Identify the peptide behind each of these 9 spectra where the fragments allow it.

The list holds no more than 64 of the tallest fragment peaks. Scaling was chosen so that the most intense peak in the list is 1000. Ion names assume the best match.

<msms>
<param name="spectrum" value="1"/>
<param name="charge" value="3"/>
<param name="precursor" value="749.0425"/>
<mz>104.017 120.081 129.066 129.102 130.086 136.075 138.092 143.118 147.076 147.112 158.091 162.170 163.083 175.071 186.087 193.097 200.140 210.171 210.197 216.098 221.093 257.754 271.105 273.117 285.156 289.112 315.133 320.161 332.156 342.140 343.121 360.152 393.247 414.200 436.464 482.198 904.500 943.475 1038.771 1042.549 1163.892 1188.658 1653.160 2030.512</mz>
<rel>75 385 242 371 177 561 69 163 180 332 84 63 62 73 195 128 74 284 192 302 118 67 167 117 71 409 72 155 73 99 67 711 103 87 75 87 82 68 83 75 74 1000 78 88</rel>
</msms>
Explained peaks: 147.112 is y1, 393.247 is y3, 1188.658 is y10, 943.475 is y16^2, 175.071 is b2, 289.112 is b3, 360.152 is b4, 129.102 is y1-H2O, 130.086 is y1-NH3, 271.105 is b3-H2O, 342.140 is b4-H2O, 343.121 is b4-NH3, 147.076 is a2, 332.156 is a4, 158.091 is int. NA-CO, 186.087 is int. NA, 193.097 is int. GY-CO, 216.098 is int. TN, 221.093 is int. GY, 273.117 is int. SNA, 285.156 is int. NAV, 320.161 is int. VGY, 120.081 is imm. F, 136.075 is imm. Y
What it could be:
  SSNAVGYTNYPDNVIKEFVK (highly likely)
Modifications: none
Calculated mass: 2244.1063 Da
Explained intensity: 74%
Backbone bonds with an ion: 6 of 19
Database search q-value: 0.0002
Precursor neutral mass: 2244.106 Da

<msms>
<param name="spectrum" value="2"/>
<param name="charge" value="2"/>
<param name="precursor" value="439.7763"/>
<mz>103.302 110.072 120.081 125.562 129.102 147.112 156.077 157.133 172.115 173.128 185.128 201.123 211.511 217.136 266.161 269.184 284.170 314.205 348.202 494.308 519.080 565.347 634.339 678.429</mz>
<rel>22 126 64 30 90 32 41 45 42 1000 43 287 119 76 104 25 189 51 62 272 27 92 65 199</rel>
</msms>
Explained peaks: 147.112 is y1, 284.170 is y2, 494.308 is y4, 565.347 is y5, 678.429 is y6, 201.123 is b2, 314.205 is b3, 129.102 is y1-H2O, 266.161 is y2-H2O, 173.128 is a2, 157.133 is int. LA-CO, 185.128 is int. LA, 348.202 is int. PLH, 110.072 is imm. H
What it could be:
  SLLAPLHK (almost certain)
Modifications: none
Calculated mass: 877.5385 Da
Explained intensity: 84%
Backbone bonds with an ion: 5 of 7
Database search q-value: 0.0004
Precursor neutral mass: 877.538 Da

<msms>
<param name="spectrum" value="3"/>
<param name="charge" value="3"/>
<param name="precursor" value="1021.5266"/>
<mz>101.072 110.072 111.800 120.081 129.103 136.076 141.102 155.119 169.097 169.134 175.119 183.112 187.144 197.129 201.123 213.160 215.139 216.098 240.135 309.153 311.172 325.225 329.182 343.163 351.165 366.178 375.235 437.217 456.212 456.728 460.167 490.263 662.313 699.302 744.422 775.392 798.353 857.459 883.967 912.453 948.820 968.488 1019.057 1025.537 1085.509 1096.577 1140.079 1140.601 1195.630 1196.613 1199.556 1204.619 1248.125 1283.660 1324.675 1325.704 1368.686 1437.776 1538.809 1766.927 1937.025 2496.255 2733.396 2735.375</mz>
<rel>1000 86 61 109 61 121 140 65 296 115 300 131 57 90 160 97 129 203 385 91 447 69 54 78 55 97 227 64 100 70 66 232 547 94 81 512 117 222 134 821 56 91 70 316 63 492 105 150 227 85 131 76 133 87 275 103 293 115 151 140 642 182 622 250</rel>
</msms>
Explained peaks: 175.119 is y1, 375.235 is y3, 490.263 is y4, 662.313 is y6, 775.392 is y7, 912.453 is y8, 456.728 is y8^2, 1025.537 is y9, 1096.577 is y10, 1195.630 is y11, 1324.675 is y12, 1437.776 is y13, 1538.809 is y14, 1766.927 is y16, 883.967 is y16^2, 1937.025 is y18, 1140.079 is y21^2, 1204.619 is y22^2, 1248.125 is y23^2, 1283.660 is y24^2, 201.123 is b2, 329.182 is b3, 183.112 is b2-H2O, 311.172 is b3-H2O, 141.102 is int. PA-CO, 169.097 is int. PA, 187.144 is int. LT-CO, 197.129 is int. LT-H2O, 215.139 is int. LT, 216.098 is int. SQ, 240.135 is int. PAA, 343.163 is int. NEV, 456.212 is int. PAASE, 460.167 is int. SENE, 101.072 is imm. Q, 110.072 is imm. H
What it could be:
  ISQPAASENEVGIDLTLEVALHLGDDTVR (almost certain)
Modifications: none
Calculated mass: 3061.5568 Da
Explained intensity: 71%
Backbone bonds with an ion: 20 of 28
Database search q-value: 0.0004
Precursor neutral mass: 3061.558 Da

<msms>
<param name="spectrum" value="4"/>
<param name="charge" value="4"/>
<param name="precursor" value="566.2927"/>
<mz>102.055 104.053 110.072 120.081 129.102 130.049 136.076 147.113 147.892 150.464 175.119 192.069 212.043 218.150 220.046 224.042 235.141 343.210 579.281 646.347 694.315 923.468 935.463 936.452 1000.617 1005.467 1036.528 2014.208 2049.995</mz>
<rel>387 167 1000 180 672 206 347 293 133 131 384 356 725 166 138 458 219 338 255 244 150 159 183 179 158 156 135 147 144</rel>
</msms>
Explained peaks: 175.119 is y1, 343.210 is y3, 923.468 is y9, 694.315 is b6, 935.463 is b9, 110.072 is imm. H
What it could be:
  HRDLGDLAGVPAHADISGHPAR (about even)
Precursor neutral mass: 2261.142 Da

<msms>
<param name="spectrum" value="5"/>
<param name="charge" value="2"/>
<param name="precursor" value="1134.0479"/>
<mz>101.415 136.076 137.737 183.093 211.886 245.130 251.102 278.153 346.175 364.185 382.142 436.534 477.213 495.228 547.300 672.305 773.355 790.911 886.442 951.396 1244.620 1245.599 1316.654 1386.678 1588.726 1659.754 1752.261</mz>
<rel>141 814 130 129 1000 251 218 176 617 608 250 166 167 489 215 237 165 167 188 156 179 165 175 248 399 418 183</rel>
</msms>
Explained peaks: 278.153 is y2, 672.305 is y5, 773.355 is y6, 886.442 is y7, 1244.620 is y10, 1386.678 is y12, 1588.726 is y14, 1659.754 is y15, 364.185 is b3, 495.228 is b4, 346.175 is b3-H2O, 477.213 is b4-H2O, 245.130 is int. ML, 251.102 is int. SY, 382.142 is int. SYM, 136.076 is imm. Y
What it could be:
  ISYMLADSAAAC[+71.0371]LLTHQEMK (highly likely)
Precursor neutral mass: 2266.081 Da

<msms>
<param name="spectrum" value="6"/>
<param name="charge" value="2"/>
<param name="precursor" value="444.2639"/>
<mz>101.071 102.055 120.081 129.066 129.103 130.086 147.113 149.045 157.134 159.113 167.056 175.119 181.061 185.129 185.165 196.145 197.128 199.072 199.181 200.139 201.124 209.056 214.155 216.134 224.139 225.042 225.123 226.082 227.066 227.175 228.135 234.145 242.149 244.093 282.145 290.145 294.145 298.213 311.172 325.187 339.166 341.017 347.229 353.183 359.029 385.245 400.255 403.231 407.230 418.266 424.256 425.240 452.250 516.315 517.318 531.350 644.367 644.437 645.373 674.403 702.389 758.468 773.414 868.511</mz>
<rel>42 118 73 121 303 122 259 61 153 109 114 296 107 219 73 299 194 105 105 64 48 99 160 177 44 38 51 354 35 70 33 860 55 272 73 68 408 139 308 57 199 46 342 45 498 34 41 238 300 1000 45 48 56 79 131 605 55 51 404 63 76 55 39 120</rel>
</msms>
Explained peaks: 147.113 is y1, 234.145 is y2, 347.229 is y3, 418.266 is y4, 531.350 is y5, 644.437 is y6, 244.093 is b2, 129.103 is y1-H2O, 130.086 is y1-NH3, 216.134 is y2-H2O, 400.255 is y4-H2O, 201.124 is y4-NH3^2, 226.082 is b2-H2O, 227.066 is b2-NH3, 339.166 is b3-H2O, 452.250 is b4-H2O, 102.055 is a1, 157.134 is int. IA-CO, 185.129 is int. IA, 199.181 is int. II-CO, 200.139 is int. NI-CO, 227.175 is int. II, 228.135 is int. NI, 298.213 is int. IIA, 385.245 is int. IALS
What it could be:
  ENIIALSK (almost certain)
Modifications: none
Calculated mass: 886.5124 Da
Explained intensity: 52%
Backbone bonds with an ion: 6 of 7
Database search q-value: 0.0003
Precursor neutral mass: 886.513 Da

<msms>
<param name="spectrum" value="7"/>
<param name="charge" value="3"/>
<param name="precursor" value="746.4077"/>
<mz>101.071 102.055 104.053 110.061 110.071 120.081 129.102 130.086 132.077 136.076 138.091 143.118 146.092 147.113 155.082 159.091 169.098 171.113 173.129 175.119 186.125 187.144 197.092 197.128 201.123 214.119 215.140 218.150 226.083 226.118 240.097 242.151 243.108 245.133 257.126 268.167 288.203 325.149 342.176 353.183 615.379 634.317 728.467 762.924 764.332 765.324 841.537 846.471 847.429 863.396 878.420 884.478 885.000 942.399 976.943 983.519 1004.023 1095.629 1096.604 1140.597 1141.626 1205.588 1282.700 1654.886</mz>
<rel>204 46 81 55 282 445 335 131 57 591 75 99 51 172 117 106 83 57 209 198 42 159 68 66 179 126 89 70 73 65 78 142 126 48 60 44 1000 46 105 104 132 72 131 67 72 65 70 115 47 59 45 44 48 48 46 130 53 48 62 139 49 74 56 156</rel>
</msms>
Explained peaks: 147.113 is y1, 634.317 is y5, 846.471 is y7, 983.519 is y8, 1096.604 is y9, 1282.700 is y11, 1654.886 is y14, 884.478 is y15^2, 214.119 is b2, 342.176 is b3, 1141.626 is b10, 129.102 is y1-H2O, 130.086 is y1-NH3, 1004.023 is y17-NH3^2, 197.092 is b2-NH3, 325.149 is b3-NH3, 186.125 is a2, 101.071 is imm. Q, 102.055 is imm. E, 104.053 is imm. M, 110.071 is imm. H
What it could be:
  VNQQLMLQSVLHVLSDREK (almost certain)
Modifications: none
Calculated mass: 2236.1998 Da
Explained intensity: 30%
Backbone bonds with an ion: 10 of 18
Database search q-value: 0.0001
Precursor neutral mass: 2236.201 Da

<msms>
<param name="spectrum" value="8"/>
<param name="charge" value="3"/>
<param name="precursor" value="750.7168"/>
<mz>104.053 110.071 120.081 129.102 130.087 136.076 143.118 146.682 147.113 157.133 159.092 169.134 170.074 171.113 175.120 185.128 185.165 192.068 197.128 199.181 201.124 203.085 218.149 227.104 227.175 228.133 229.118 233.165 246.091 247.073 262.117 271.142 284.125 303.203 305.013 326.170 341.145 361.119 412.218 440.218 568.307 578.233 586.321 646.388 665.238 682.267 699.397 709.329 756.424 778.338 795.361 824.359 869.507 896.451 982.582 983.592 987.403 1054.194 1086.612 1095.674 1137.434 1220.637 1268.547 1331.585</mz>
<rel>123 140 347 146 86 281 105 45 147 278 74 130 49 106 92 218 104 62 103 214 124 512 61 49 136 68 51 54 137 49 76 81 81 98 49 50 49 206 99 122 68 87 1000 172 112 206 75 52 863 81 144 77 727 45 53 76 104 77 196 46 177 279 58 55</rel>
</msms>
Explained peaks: 147.113 is y1, 303.203 is y3, 586.321 is y6, 699.397 is y7, 756.424 is y8, 869.507 is y9, 982.582 is y10, 1095.674 is y11, 682.267 is b6, 795.361 is b7, 578.233 is b10^2, 1268.547 is b11, 129.102 is y1-H2O, 130.087 is y1-NH3, 568.307 is y6-H2O, 665.238 is b6-NH3, 778.338 is b7-NH3, 1137.434 is b10-H2O, 143.118 is int. IG-CO, 171.113 is int. IG, 199.181 is int. LI-CO, 201.124 is int. DL-CO, 227.175 is int. LI, 228.133 is int. NI, 229.118 is int. DL, 246.091 is int. MN, 247.073 is int. MD, 284.125 is int. PGE, 341.145 is int. PGEG, 361.119 is int. NMD, 104.053 is imm. M, 110.071 is imm. H
What it could be:
  QHGMNNINMDLIIGLPGEGVK (almost certain)
Modifications: none
Calculated mass: 2249.1297 Da
Explained intensity: 59%
Backbone bonds with an ion: 10 of 20
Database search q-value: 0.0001
Precursor neutral mass: 2249.129 Da

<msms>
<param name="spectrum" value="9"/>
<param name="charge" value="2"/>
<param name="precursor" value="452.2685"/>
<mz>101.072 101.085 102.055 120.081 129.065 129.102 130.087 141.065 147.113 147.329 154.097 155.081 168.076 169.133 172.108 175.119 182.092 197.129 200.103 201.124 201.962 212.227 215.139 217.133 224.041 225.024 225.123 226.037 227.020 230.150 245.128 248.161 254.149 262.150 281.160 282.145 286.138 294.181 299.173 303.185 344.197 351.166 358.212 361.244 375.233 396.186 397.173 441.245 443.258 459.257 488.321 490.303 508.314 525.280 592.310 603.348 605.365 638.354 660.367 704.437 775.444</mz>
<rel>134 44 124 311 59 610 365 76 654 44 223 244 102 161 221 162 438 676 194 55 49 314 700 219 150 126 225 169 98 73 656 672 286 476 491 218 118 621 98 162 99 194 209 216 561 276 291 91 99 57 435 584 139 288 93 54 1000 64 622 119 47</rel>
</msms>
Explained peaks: 147.113 is y1, 248.161 is y2, 361.244 is y3, 508.314 is y4, 605.365 is y5, 303.185 is y5^2, 704.437 is y6, 200.103 is b2, 299.173 is b3, 129.102 is y1-H2O, 130.087 is y1-NH3, 230.150 is y2-H2O, 490.303 is y4-H2O, 294.181 is y5-H2O^2, 182.092 is b2-H2O, 281.160 is b3-H2O, 282.145 is b3-NH3, 525.280 is b5-H2O, 101.072 is a1, 172.108 is a2, 443.258 is p-H2O^2, 169.133 is int. VP-CO, 197.129 is int. VP, 215.139 is int. IT, 217.133 is int. PF-CO, 245.128 is int. PF, 344.197 is int. VPF, 358.212 is int. PFI, 459.257 is int. PFIT, 120.081 is imm. F
What it could be:
  QAVPFITK (almost certain)
Modifications: none
Calculated mass: 902.5226 Da
Explained intensity: 64%
Backbone bonds with an ion: 6 of 7
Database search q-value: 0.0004
Precursor neutral mass: 902.522 Da

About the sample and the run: Sample source (organism): Bacillus subtilis subsp. subtilis str. 168. Protease used: trypsin. What were the spectra measured on? Q Exactive.